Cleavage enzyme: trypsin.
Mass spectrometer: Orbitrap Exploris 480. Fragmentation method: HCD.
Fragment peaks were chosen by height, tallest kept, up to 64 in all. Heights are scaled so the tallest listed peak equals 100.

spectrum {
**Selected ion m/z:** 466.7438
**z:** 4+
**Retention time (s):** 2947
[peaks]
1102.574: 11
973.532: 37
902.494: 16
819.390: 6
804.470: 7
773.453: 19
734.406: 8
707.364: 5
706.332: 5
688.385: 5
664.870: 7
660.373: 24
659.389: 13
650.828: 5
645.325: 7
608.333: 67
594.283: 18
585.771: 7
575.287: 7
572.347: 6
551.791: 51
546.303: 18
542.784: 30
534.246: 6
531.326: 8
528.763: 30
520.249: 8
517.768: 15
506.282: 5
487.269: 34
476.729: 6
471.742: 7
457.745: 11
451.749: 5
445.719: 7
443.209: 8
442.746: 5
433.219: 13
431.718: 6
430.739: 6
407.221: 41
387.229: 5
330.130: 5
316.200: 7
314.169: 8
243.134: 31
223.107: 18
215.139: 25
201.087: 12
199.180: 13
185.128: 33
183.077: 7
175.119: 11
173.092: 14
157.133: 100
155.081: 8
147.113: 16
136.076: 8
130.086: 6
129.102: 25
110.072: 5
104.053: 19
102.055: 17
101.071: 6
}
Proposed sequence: EALHIIMNEPERQQR
P(correct): 0.99
Lower-ranked matches: n/a
Modifications: none
Formula: C78H130N26O25S
Monoisotopic mass: 1862.9421 Da
Mass error: +2.1 ppm
Matched intensity: 27%
Taxon: Bacteroides intestinalis
Order not shown by the fragments: E1-A2, P10-Q14
Identified fragments: 101.07: imm Q; 102.06: a1; 104.05: imm M; 110.07: imm H; 173.09: a2; 175.12: y1; 183.08: b2-H2O; 201.09: b2; 314.17: b3; 407.22: y6²⁺; 433.22: b4-H2O; 471.74: y7²⁺; 520.25: y8-NH3²⁺; 528.76: y8²⁺; 546.30: b5-H2O; 585.77: y9-NH3²⁺; 594.28: y9²⁺; 650.83: y10²⁺; 659.39: b6-H2O; 707.36: y11²⁺
Probable co-eluting peptide: ALIEAELEQQKK, 3+, precursor 467.26. Ions: 147.11: y1; 185.13: b2; 531.33: y4; 773.45: y6; 902.49: y7; 973.53: y8; 1102.57: y9